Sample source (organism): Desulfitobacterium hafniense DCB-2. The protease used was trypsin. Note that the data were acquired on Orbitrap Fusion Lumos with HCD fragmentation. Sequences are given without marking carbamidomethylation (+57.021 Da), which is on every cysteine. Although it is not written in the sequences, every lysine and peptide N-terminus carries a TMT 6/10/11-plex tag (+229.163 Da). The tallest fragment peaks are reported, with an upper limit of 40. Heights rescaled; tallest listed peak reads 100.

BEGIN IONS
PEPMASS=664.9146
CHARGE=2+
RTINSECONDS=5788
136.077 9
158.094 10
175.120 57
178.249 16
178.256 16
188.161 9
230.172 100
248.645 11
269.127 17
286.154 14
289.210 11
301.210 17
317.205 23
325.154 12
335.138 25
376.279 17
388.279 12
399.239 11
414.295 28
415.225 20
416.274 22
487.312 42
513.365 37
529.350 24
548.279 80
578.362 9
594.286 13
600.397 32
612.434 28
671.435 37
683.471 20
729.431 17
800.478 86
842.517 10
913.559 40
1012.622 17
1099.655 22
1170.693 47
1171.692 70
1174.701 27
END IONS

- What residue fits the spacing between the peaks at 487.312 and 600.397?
  The peaks are 113.085 apart, matching leucine or isoleucine (L/I) with residue mass 113.084.

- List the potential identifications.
  SVAIAEILQR
Estimated confidence: 99%

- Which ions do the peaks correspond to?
  y1-NH3 = 158.094 | y1 = 175.120 | cleaved tag = 230.172 | y2-NH3 = 286.154 | a1 = 289.210 | b1 = 317.205 | a2 = 388.279 | y3-NH3 = 399.239 | b2 = 416.274 | b3 = 487.312 | y4 = 529.350 | b4 = 600.397 | b5 = 671.435 | y6 = 729.431 | b6 = 800.478 | y7 = 842.517 | b7 = 913.559 | y9 = 1012.622

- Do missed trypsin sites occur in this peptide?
  No.